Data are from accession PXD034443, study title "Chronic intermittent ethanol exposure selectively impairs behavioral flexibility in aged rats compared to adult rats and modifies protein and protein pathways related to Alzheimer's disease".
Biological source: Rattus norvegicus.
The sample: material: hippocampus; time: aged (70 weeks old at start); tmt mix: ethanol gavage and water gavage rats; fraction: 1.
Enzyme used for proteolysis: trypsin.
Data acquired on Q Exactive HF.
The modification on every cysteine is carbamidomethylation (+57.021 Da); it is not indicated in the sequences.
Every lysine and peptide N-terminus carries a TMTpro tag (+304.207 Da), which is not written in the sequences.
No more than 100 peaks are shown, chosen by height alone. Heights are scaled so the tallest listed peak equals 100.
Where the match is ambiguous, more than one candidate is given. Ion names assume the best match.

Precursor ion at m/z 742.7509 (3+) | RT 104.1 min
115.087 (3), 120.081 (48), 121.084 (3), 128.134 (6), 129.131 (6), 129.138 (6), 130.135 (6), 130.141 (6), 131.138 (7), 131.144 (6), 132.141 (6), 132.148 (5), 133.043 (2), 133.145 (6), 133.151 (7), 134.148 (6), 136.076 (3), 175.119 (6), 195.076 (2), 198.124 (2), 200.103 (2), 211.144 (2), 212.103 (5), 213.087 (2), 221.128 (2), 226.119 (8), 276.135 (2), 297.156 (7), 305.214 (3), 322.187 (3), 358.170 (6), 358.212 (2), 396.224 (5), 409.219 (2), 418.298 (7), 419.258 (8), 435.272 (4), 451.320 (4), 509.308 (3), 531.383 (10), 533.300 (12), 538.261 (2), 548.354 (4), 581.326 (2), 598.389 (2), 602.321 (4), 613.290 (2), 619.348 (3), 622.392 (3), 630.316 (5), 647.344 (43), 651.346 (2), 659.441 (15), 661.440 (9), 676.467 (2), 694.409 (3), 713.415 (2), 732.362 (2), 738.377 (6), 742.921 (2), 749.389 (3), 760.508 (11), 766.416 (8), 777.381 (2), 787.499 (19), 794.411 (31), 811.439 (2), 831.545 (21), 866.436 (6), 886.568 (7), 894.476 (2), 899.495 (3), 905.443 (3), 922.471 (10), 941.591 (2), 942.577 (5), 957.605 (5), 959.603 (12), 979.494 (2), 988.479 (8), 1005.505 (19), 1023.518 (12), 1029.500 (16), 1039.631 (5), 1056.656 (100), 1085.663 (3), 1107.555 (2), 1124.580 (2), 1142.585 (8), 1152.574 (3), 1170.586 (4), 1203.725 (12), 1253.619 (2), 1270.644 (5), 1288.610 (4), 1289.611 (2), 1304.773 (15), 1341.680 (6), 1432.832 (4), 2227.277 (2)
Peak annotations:
imm. F: 120.081
imm. F iso1: 121.084
tag reporter: 128.134
tag reporter: 129.131
tag reporter: 129.138
tag reporter: 130.135
tag reporter: 130.141
tag reporter: 131.138
tag reporter: 131.144
tag reporter: 132.141
tag reporter: 132.148
tag reporter: 133.145
tag reporter: 133.151
tag reporter: 134.148
y1: 175.119
PQ-CO internal: 198.124
QA internal: 200.103
PQ internal: 226.119
FQ internal: 276.135
PQA internal: 297.156
tag ion: 305.214
y2: 322.187
PQAV internal: 396.224
b1: 419.258
y3: 435.272
PQAVL internal: 509.308
b2: 533.300
y4: 548.354
a3: 619.348
PQAVLL internal: 622.392
b3-NH3: 630.316
b3: 647.344
y5: 661.440
y6: 760.508
a4: 766.416
b4-NH3: 777.381
b4: 794.411
y7: 831.545
a5: 894.476
b5-NH3: 905.443
b5: 922.471
y8-NH3: 942.577
y8: 959.603
b6-H2O: 1005.505
b6: 1023.518
y9-NH3: 1039.631
y9: 1056.656
a7: 1142.585
b7-H2O: 1152.574
b7: 1170.586
y10: 1203.725
y11: 1304.773
y12: 1432.832
Likeliest peptide: NNNFQTFPQAVLLLFR
Est. probability: 0.99
Molecular formula: C98[13C]7H161N25[15N]2O26
Monoisotopic mass: 2225.2282 Da
Precursor error: +1.2 ppm
Intensity explained: 73%
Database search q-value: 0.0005
Measured neutral mass: 2225.231 Da
Residues whose order the peaks leave open: none